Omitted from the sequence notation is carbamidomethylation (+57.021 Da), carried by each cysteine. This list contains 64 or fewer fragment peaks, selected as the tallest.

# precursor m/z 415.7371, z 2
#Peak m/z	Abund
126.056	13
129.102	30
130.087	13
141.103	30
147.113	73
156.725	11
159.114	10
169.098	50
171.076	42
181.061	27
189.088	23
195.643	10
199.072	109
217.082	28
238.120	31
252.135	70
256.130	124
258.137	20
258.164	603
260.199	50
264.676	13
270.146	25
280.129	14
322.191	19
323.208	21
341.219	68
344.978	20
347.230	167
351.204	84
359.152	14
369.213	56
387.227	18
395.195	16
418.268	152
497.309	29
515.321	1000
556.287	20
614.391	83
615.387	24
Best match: ESVPASLK, probability 99%
Monoisotopic mass: 829.4545 Da
Error: +6.2 ppm
Protein: Centrosomal protein of 72 kDa (CEP72, Q9P209)
Protein positions: 161-168
Species: Homo sapiens
Precursor neutral mass: 829.460 Da
Stretches of unproven order: E1-S2
What each peak is: y1-H2O at 129.10; y1-NH3 at 130.09; int. PA-CO at 141.10; y1 at 147.11; int. PA at 169.10; a2 at 189.09; b2-H2O at 199.07; b2 at 217.08; int. PAS-H2O at 238.12; int. PAS at 256.13; y5++ at 258.16; y2 at 260.20; y3 at 347.23; int. PASL at 369.21; b4-H2O at 395.20; y4 at 418.27; y5-H2O at 497.31; y5 at 515.32; y6 at 614.39

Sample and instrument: The analysed material came from Homo sapiens. The digestion used trypsin. The spectra were recorded with HCD fragmentation.